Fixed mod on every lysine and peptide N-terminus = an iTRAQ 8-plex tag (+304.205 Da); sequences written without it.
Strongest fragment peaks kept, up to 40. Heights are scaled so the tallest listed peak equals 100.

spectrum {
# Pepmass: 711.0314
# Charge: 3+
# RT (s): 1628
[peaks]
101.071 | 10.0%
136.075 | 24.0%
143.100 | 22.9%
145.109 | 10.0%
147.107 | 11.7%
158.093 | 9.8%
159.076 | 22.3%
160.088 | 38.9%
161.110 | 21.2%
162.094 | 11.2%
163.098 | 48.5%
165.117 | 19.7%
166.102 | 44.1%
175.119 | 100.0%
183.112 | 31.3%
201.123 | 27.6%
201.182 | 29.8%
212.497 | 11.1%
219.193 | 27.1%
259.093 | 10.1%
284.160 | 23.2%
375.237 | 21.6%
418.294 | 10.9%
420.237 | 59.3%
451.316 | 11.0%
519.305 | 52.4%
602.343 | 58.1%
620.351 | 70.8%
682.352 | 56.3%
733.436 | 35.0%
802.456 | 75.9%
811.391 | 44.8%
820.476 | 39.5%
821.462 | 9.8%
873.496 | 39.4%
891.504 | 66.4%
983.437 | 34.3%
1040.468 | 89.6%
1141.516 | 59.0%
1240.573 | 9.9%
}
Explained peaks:
mz,ion
136.075,imm. Y
158.093,y1-NH3
159.076,internal SA
175.119,y1
183.112,internal VT-H2O
201.123,internal VT
375.237,y3
420.237,b1
519.305,b2
602.343,b3-H2O
620.351,b3
682.352,y6
733.436,b4
802.456,b5-H2O
811.391,y7
820.476,b5
873.496,b6-H2O
891.504,b6
983.437,y9
1040.468,y10
1141.516,y11
1240.573,y12
Candidate: DVTLSAVTGGDEGSYTVR
Confidence: confident
Elemental formula: C83[13C]7H147N24[15N]O34
Error: -1.1 ppm
Bond coverage: 13 of 17
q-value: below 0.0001
Observed mass: 2130.072 Da
Order not shown by the fragments: G10-D11, G13-Y15, T16-V17

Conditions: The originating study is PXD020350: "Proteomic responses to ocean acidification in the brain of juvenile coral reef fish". Sample source (organism): Acanthochromis polyacanthus. Sample conditions: material: whole brain; time: juvenile, 5 weeks old; extract: protein, tryptic peptides, SCX fractionated; mixed channels: control and elevated CO2 (short-term, long-term, inter-generational) for sensitive and tolerant parental phenotypes. Proteins were proteolysed with trypsin. Measured on Q Exactive HF.